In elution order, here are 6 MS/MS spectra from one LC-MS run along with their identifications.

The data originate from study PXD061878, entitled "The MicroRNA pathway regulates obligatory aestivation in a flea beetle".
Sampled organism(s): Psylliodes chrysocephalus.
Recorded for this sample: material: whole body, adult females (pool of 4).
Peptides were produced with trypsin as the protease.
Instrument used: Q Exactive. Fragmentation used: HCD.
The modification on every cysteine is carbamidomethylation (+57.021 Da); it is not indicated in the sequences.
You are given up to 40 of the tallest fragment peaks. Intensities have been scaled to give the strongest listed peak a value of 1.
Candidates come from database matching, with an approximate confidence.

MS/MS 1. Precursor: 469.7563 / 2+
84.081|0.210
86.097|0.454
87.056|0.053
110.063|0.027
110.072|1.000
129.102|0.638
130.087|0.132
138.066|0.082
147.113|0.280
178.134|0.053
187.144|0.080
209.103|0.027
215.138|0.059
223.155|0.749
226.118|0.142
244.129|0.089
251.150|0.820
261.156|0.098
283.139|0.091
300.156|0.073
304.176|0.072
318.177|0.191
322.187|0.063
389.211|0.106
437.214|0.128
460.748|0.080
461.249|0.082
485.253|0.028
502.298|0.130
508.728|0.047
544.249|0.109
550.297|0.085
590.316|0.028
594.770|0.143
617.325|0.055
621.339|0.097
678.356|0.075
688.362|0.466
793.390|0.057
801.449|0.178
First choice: HLADLAGNK
Certainty: 99%
Calculated mass: 937.4981 Da; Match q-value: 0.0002; Species: Psylliodes chrysocephalus; Residues the ladder does not order: none
Peak identities: 84.08 is imm K-NH3 | 86.10 is imm L/I | 87.06 is imm N | 110.07 is imm H | 129.10 is y1-H2O | 130.09 is y1-NH3 | 147.11 is y1 | 223.16 is a2 | 244.13 is y2-NH3 | 251.15 is b2 | 261.16 is y2 | 300.16 is int LAD | 304.18 is b3-H2O | 318.18 is y3 | 322.19 is b3 | 389.21 is y4 | 437.21 is b4 | 460.75 is precursor-H2O++ | 461.25 is precursor-H2O++ M+1 | 502.30 is y5 | 550.30 is b5 | 617.33 is y6 | 621.34 is b6 | 678.36 is b7 | 688.36 is y7 | 801.45 is y8

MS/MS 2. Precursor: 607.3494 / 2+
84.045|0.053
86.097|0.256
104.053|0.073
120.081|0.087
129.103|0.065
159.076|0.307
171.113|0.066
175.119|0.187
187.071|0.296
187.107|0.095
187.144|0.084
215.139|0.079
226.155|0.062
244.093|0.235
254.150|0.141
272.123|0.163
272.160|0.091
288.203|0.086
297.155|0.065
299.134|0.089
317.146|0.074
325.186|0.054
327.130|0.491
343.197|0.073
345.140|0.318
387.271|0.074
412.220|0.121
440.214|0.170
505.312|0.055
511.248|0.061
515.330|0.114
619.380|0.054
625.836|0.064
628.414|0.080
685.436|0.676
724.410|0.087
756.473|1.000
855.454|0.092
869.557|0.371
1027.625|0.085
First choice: DAGTIAGLQVLR
Certainty: 99%
Calculated mass: 1212.6826 Da; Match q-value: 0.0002; Species: Psylliodes chrysocephalus; Residues the ladder does not order: D1-A2
Peak identities: 84.05 is imm Q-NH3 | 86.10 is imm L/I | 159.08 is a2 | 171.11 is int GL | 175.12 is y1 | 187.07 is b2 | 187.14 is int TI-CO | 215.14 is int TI | 244.09 is b3 | 254.15 is int GTI-H2O | 272.16 is int GTI | 288.20 is y2 | 317.15 is a4 | 327.13 is b4-H2O | 343.20 is int AGTI | 345.14 is b4 | 387.27 is y3 | 440.21 is b5-H2O | 505.31 is y10-H2O++ | 511.25 is b6-H2O | 515.33 is y4 | 628.41 is y5 | 685.44 is y6 | 756.47 is y7 | 869.56 is y8 | 1027.63 is y10

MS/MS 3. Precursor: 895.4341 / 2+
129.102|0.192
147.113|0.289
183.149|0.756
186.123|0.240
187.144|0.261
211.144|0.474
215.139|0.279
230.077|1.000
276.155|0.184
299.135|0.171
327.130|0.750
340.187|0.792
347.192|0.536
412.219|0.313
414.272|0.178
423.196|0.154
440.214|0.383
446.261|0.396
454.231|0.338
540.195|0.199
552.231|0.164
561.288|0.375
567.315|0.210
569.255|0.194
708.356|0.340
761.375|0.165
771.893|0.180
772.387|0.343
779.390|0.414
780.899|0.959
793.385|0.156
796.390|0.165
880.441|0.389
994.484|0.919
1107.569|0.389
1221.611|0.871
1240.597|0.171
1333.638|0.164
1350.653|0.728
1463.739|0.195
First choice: DNPLENLNTAFDVAEK
Certainty: 99%
Calculated mass: 1788.8530 Da; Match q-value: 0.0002; Species: Psylliodes chrysocephalus; Residues the ladder does not order: D1-N2
Peak identities: 129.10 is y1-H2O | 147.11 is y1 | 183.15 is int PL-CO | 211.14 is int PL | 230.08 is b2 | 276.16 is y2 | 299.14 is a3 | 327.13 is b3 | 340.19 is int PLE | 347.19 is y3 | 412.22 is a4 | 440.21 is b4 | 446.26 is y4 | 454.23 is int NPLE | 552.23 is b5-NH3 | 561.29 is y5 | 567.32 is int PLENL | 569.26 is b5 | 708.36 is y6 | 771.89 is y14-H2O++ | 772.39 is y14-NH3++ | 779.39 is y7 | 780.90 is y14++ | 796.39 is b7 | 880.44 is y8 | 994.48 is y9 | 1107.57 is y10 | 1221.61 is y11 | 1333.64 is y12-NH3 | 1350.65 is y12 | 1463.74 is y13

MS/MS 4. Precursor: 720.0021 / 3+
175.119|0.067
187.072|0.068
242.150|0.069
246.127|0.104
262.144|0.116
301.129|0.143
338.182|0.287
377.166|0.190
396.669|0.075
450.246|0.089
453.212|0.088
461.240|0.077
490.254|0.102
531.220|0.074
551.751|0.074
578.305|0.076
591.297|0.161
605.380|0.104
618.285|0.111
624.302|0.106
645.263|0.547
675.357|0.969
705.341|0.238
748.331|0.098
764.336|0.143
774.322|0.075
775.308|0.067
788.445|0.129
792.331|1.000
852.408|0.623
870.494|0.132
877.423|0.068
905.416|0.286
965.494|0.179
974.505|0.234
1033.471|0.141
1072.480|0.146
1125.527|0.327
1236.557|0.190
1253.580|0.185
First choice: HYTENFIQCIFNTLDDK
Certainty: 99%
Calculated mass: 2156.9837 Da; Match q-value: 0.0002; Species: Psylliodes chrysocephalus; Residues the ladder does not order: H1-Y2, T3-E4, D16-K17
Peak identities: 242.15 is int IQ | 262.14 is y2 | 301.13 is b2 | 377.17 is y3 | 396.67 is b6++ | 453.21 is b7++ | 490.25 is y4 | 531.22 is b4 | 591.30 is y5 | 618.29 is y10-H2O++ | 645.26 is b5 | 705.34 is y6 | 764.34 is a6 | 774.32 is b6-H2O | 775.31 is b6-NH3 | 792.33 is b6 | 852.41 is y7 | 877.42 is a7 | 905.42 is b7 | 965.49 is y8 | 1033.47 is b8 | 1125.53 is y9 | 1236.56 is y10-NH3 | 1253.58 is y10

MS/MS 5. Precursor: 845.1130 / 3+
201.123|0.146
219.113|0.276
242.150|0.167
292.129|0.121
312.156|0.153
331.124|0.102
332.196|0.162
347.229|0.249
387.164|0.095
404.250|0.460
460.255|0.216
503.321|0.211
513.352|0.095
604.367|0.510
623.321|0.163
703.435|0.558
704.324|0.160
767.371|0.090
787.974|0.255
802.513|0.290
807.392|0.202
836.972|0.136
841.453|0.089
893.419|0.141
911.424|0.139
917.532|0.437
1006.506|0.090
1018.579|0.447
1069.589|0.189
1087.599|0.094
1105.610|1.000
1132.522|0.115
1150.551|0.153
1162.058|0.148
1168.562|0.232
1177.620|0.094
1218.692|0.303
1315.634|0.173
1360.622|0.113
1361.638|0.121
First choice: FAIQYGSGSLSGFLSTDVVTVGSLK
Certainty: 99%
Calculated mass: 2532.3112 Da; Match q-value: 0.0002; Species: Psylliodes chrysocephalus; Residues the ladder does not order: F1-A2, G6-S7, G8-S9, L10-G12, D17-V18, S23-K25
Peak identities: 201.12 is int SL | 219.11 is b2 | 242.15 is int IQ | 292.13 is int QY | 332.20 is b3 | 347.23 is y3 | 404.25 is y4 | 460.26 is b4 | 503.32 is y5 | 604.37 is y6 | 623.32 is b5 | 703.44 is y7 | 767.37 is b7 | 893.42 is b9-H2O | 911.42 is b9 | 917.53 is y9 | 1006.51 is b10-H2O | 1018.58 is y10 | 1087.60 is y11-H2O | 1105.61 is y11 | 1150.55 is b12-H2O | 1168.56 is b12 | 1218.69 is y12 | 1315.63 is b13

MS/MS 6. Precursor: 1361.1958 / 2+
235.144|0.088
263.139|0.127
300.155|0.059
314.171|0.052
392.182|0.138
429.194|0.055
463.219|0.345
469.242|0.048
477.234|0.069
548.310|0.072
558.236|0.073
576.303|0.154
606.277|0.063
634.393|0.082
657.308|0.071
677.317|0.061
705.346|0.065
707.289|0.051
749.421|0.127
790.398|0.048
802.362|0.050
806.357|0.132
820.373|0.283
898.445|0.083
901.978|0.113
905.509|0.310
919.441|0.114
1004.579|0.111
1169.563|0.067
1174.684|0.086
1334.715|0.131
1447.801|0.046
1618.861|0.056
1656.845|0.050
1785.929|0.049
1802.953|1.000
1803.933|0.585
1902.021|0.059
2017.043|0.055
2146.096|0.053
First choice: YVEAIEDVPSGNICGLVGVDQFLVK
Certainty: 99%
Calculated mass: 2720.3731 Da; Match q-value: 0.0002; Species: Psylliodes chrysocephalus; Residues the ladder does not order: Y1-V2, P9-S10, G11-N12, G15-L16, G18-V19, Q21-K25
Peak identities: 235.14 is a2 | 263.14 is b2 | 300.16 is int VEA | 314.17 is int EAI | 392.18 is b3 | 463.22 is b4 | 469.24 is int PSGNI | 548.31 is a5 | 576.30 is b5 | 634.39 is y5 | 705.35 is b6 | 749.42 is y6 | 802.36 is b7-H2O | 820.37 is b7 | 901.98 is y17++ | 905.51 is y8 | 919.44 is b8 | 1004.58 is y9 | 1174.68 is y11 | 1334.72 is y12 | 1447.80 is y13 | 1618.86 is y15 | 1785.93 is y17-NH3 | 1802.95 is y17 | 1902.02 is y18 | 2017.04 is y19 | 2146.10 is y20